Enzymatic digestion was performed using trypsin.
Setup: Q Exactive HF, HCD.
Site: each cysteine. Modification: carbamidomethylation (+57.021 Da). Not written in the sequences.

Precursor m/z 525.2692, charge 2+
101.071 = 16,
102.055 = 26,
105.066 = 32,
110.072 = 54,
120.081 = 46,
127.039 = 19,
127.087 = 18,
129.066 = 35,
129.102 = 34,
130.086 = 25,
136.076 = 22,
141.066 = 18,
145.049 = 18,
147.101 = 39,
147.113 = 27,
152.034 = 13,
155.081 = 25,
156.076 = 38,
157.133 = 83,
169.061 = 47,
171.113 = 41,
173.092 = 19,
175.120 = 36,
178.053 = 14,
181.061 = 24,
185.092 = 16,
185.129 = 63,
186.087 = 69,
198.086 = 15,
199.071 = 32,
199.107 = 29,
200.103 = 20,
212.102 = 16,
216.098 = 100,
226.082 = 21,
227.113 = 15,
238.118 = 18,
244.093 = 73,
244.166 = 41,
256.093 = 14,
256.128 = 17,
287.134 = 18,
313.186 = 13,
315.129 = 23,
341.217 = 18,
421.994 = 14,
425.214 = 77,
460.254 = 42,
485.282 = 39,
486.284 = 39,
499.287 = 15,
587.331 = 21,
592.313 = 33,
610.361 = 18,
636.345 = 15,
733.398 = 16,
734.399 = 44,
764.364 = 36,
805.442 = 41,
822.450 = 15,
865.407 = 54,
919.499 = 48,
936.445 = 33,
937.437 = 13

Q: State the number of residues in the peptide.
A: A total of 11 residues.

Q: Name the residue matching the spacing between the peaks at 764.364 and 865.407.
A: The interval measures 101.043 and matches threonine (T), residue mass 101.048.

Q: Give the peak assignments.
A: y1 = 147.113, y6 = 592.313, y8 = 764.364, y9 = 865.407, y10 = 936.445, b2 = 185.129, y1-H2O = 129.102, y1-NH3 = 130.086, a2 = 157.133

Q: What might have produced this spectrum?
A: IATGDSGGMIK (99%)

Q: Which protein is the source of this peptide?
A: EF-hand domain-containing protein (CHLRE_07g313850v5, A0A2K3DIJ7), residues 827 to 837.